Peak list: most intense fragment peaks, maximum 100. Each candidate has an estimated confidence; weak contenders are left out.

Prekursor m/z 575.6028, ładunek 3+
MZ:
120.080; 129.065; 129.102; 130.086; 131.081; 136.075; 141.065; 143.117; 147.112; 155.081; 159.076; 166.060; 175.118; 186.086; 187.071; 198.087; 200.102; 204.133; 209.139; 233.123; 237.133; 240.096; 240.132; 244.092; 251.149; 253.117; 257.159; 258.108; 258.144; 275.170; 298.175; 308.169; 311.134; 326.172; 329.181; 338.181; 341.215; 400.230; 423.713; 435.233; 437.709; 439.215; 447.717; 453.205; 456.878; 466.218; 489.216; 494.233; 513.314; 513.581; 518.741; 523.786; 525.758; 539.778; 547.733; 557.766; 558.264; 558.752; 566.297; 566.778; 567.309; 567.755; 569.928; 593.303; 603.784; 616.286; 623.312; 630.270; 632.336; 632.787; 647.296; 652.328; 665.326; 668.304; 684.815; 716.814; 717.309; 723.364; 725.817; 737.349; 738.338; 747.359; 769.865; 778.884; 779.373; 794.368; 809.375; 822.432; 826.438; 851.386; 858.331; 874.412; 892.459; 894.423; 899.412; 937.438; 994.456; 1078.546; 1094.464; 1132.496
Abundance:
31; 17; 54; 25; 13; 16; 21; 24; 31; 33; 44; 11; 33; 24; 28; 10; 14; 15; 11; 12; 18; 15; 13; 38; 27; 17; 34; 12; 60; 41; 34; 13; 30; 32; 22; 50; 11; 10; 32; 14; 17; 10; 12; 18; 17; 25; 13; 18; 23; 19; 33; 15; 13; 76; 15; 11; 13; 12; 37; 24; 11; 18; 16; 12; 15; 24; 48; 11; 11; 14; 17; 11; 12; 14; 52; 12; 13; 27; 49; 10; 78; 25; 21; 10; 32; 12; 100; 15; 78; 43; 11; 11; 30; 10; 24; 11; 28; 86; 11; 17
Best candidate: GEGIHVSGHGFQEDQK, near certain, 99%
Mods: none; Calculated monoisotopic mass: 1723.7914 Da; Precursor mass error: -2.8 ppm; Cleavages seen: 13 of 15; Measured neutral mass: 1723.787 Da; Order not shown by the fragments: G1-E2, S7-G8
Ion assignments: imm. F = 120.08, y1-H2O = 129.10, y1-NH3 = 130.09, y1 = 147.11, a2 = 159.08, b2 = 187.07, b3 = 244.09, y2-H2O = 257.16, y2-NH3 = 258.14, y2 = 275.17, int. GIH = 308.17, b9 2+ = 437.71, b10 2+ = 466.22, b5 = 494.23, y14 3+ = 513.58, parent-NH3 3+ = 569.93, b6 = 593.30, b12 2+ = 603.78, y11 2+ = 616.29, y5-NH3 = 630.27, y5 = 647.30, b13 2+ = 668.30, y12 2+ = 684.82, b14-H2O 2+ = 716.81, b14-NH3 2+ = 717.31, b14 2+ = 725.82, b8 = 737.35, y14 2+ = 769.87, y6 = 794.37, y7 = 851.39, b9 = 874.41, y10 = 1132.50

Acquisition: The digestion used trypsin. Instrument used: Q Exactive. Fragmentation used: HCD.